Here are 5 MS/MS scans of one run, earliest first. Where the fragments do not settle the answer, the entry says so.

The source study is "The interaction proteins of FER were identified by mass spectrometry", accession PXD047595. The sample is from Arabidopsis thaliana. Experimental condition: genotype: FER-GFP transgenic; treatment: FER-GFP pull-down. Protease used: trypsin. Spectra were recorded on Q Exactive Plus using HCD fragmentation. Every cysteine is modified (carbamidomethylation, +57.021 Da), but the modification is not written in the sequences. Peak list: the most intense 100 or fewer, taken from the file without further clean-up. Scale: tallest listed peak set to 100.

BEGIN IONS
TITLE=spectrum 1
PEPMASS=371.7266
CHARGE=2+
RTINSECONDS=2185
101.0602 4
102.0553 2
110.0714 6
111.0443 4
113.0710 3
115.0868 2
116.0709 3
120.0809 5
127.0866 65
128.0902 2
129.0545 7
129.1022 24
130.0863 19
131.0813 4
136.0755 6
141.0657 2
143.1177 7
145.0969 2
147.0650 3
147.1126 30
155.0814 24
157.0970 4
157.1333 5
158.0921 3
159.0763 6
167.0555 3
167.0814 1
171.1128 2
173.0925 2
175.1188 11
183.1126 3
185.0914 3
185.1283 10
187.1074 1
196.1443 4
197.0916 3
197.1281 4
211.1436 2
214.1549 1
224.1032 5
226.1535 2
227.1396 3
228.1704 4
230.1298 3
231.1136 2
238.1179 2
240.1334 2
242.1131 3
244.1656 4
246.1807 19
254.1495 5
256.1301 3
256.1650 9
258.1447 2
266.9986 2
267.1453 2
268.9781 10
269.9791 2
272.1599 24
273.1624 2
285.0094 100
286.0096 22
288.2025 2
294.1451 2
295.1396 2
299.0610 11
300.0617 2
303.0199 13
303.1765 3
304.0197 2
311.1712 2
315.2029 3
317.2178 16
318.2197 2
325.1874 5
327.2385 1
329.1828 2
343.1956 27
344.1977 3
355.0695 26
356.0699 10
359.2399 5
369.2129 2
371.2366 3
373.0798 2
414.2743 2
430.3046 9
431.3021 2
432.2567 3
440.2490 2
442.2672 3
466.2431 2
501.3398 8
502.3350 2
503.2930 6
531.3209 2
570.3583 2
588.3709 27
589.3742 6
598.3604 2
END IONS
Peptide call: GPSALAVK (0.99)
Calculated monoisotopic mass: 741.4385 Da; Mass error: +0.2 ppm; Intensity explained: 46%
Fragment matches: 127.0866 a2, 128.0902 a2 iso1, 129.1022 y1-H2O, 130.0863 y1-NH3, 147.1126 y1, 155.0814 b2, 224.1032 b3-H2O, 228.1704 y2-H2O, 238.1179 internal PSA-H2O, 242.1131 b3, 246.1807 y2, 254.1495 internal SAL-H2O, 256.1301 internal PSA, 256.1650 internal ALA, 272.1599 internal SAL, 273.1624 internal SAL iso1, 295.1396 b4-H2O, 317.2178 y3, 318.2197 y3 iso1, 343.1956 internal SALA, 344.1977 internal SALA iso1, 369.2129 internal PSAL, 430.3046 y4, 440.2490 internal PSALA, 501.3398 y5, 570.3583 y6-H2O, 588.3709 y6, 589.3742 y6 iso1

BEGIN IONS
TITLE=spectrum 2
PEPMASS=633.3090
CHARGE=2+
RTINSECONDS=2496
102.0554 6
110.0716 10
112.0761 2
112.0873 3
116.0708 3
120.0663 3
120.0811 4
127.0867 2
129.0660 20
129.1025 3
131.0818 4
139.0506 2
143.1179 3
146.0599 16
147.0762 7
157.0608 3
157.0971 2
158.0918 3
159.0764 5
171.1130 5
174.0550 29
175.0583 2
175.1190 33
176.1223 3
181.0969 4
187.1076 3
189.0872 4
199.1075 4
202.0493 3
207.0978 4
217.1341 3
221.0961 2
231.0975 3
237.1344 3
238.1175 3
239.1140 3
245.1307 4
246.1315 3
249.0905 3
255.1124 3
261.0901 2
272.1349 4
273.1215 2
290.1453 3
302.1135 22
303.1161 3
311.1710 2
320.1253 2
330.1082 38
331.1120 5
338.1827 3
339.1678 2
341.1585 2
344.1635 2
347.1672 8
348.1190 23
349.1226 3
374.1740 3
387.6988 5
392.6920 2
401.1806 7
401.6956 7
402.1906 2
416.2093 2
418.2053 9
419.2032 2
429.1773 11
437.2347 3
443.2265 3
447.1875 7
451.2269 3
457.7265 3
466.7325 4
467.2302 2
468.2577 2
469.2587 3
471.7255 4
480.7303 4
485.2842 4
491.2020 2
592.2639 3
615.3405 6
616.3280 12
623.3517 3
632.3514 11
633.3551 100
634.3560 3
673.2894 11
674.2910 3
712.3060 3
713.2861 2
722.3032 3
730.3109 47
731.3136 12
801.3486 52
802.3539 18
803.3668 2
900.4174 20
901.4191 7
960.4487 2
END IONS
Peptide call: unknown

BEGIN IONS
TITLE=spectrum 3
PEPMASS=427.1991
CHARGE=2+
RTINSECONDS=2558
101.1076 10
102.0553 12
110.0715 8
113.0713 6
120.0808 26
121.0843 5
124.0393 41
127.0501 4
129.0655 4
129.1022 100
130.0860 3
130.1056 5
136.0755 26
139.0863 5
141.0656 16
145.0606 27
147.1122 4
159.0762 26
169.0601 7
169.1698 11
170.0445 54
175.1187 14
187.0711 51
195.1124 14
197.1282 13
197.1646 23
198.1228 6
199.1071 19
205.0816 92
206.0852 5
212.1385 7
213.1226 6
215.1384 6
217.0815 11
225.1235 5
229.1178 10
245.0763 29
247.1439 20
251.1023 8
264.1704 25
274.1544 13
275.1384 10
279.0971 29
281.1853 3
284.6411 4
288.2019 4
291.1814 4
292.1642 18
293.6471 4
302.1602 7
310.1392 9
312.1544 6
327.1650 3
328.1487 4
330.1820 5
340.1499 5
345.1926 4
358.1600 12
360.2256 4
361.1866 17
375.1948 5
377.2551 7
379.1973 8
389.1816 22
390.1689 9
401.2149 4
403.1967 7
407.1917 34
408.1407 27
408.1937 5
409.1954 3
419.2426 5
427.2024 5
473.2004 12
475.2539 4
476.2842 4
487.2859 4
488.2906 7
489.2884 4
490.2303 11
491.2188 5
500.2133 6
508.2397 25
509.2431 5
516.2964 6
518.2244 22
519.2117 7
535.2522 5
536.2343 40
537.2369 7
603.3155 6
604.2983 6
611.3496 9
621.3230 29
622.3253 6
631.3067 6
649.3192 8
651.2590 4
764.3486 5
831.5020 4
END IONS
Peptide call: KYDEIDA (0.98)
Calculated monoisotopic mass: 852.3865 Da; Mass error: -3.4 ppm; Intensity explained: 41%
Fragment matches: 101.1076 a1, 102.0553 Imm-E, 136.0755 Imm-Y, 187.0711 y2-H2O, 205.0816 y2, 206.0852 y2 iso1, 264.1704 a2, 274.1544 b2-H2O, 275.1384 b2-NH3, 292.1642 b2, 340.1499 internal DEI-H2O, 358.1600 internal DEI, 379.1973 a3, 389.1816 b3-H2O, 390.1689 b3-NH3, 407.1917 b3, 408.1407 internal YDE, 408.1937 b3 iso1, 427.2024 precursor++, 508.2397 a4, 509.2431 a4 iso1, 518.2244 b4-H2O, 519.2117 b4-NH3, 536.2343 b4, 537.2369 b4 iso1, 621.3230 a5, 622.3253 a5 iso1, 631.3067 b5-H2O, 649.3192 b5, 764.3486 b6

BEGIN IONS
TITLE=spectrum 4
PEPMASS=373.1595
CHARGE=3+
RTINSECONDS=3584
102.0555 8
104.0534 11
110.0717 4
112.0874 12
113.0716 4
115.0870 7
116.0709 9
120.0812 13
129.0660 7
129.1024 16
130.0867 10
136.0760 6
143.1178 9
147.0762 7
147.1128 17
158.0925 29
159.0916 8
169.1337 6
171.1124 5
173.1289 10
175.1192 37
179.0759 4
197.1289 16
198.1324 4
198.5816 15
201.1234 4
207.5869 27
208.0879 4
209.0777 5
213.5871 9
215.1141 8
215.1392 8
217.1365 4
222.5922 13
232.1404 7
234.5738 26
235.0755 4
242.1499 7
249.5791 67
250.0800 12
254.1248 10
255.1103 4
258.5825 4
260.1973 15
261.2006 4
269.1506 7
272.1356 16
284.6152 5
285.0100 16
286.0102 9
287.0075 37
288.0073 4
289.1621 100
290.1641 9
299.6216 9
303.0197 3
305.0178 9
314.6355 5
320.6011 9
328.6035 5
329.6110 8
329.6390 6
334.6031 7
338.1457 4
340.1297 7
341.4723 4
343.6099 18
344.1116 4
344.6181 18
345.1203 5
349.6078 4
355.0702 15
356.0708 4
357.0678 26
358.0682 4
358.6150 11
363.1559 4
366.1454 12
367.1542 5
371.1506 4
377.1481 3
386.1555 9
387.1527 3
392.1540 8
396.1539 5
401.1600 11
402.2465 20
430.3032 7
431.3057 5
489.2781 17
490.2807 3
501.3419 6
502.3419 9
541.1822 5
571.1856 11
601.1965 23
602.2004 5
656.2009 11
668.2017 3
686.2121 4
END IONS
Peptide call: SSGIDMSIGGR + a calcium ion in place of two protons (+37.947 Da) (site open) (0.90)
Fragment matches: 104.0534 Imm-M, 112.0874 Imm-R-NH3, 147.0762 a2, 158.0925 y1-NH3, 175.1192 y1, 215.1141 y2-NH3, 232.1404 y2, 272.1356 y3-NH3, 289.1621 y3, 290.1641 y3 iso1, 367.1542 precursor-H2O+++, 387.1527 y7++, 402.2465 y4, 489.2781 y5, 490.2807 y5 iso1

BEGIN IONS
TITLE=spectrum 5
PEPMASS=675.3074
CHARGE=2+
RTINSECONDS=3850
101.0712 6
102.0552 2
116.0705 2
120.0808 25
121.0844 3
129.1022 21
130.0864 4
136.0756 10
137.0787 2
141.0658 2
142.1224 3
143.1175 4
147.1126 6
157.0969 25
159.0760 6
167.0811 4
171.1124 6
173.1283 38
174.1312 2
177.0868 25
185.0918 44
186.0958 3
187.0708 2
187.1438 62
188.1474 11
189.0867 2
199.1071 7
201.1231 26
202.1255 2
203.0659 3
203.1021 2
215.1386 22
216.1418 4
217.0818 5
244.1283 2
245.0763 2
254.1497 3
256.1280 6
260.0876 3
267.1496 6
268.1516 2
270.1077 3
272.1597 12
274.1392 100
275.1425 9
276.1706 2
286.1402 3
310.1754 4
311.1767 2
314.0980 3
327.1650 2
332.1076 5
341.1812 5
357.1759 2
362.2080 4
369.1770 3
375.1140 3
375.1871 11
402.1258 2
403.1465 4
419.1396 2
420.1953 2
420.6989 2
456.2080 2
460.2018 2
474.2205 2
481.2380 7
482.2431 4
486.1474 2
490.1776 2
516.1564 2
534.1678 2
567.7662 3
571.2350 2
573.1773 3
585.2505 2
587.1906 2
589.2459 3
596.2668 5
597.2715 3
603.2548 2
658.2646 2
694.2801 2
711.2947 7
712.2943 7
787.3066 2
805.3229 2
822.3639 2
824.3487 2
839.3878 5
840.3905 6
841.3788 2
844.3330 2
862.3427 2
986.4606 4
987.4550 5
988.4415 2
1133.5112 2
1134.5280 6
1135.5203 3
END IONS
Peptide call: SLASEDSDGLTPSA (0.95)
Calculated monoisotopic mass: 1348.5994 Da; Mass error: +0.6 ppm; Intensity explained: 39%
Fragment matches: 102.0552 Imm-E, 159.0760 y2-H2O, 173.1283 a2, 174.1312 a2 iso1, 177.0868 y2, 201.1231 b2, 202.1255 b2 iso1, 254.1497 b3-H2O, 256.1280 y3-H2O, 260.0876 internal SDG, 272.1597 b3, 274.1392 y3, 275.1425 y3 iso1, 286.1402 internal DGL, 314.0980 internal SED-H2O, 332.1076 internal SED, 341.1812 b4-H2O, 357.1759 y4-H2O, 375.1140 internal DSDG, 375.1871 y4, 403.1465 internal ASED, 419.1396 internal SEDS, 585.2505 b6-H2O, 787.3066 b8-H2O, 805.3229 b8, 844.3330 b9-H2O, 862.3427 b9